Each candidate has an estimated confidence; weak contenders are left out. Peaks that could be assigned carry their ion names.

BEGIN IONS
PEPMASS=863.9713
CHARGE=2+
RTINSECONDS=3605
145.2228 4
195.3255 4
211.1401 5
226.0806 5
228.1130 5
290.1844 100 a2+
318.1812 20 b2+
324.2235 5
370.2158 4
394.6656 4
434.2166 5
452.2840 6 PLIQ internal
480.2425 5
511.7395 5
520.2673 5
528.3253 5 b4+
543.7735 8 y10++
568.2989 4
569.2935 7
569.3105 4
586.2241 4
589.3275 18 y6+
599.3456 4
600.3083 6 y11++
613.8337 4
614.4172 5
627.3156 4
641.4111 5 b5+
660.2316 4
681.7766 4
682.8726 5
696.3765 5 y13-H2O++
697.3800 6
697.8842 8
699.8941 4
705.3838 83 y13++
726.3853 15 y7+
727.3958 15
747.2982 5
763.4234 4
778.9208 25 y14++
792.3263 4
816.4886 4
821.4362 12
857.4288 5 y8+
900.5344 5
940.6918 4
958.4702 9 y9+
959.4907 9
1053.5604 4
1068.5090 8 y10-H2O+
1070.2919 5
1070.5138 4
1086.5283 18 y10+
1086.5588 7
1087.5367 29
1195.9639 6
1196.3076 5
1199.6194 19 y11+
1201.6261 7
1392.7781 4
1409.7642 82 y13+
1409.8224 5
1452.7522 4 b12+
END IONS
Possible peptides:
1. [Carbamidomethyl]-LFPLIQTMHSNLAGK - 0.80
Measured neutral mass: 1725.928 Da

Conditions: This sample is of Homo sapiens origin. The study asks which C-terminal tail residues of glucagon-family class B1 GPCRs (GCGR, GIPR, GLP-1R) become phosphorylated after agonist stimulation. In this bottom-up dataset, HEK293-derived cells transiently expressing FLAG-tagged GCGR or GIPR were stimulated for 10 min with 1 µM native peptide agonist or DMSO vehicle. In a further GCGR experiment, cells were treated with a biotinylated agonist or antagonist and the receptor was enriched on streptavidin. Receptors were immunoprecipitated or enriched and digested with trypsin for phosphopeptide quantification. FreeStyle 293-F lysates; anti-FLAG (or streptavidin) enrichment on AssayMap Bravo; reduction, alkylation, trypsin/Lys-C digest; nanoElute C18 80 min gradient on timsTOF Pro, DDA-PASEF and DIA-PASEF; Mascot search and Skyline quantification. The protease here was trypsin.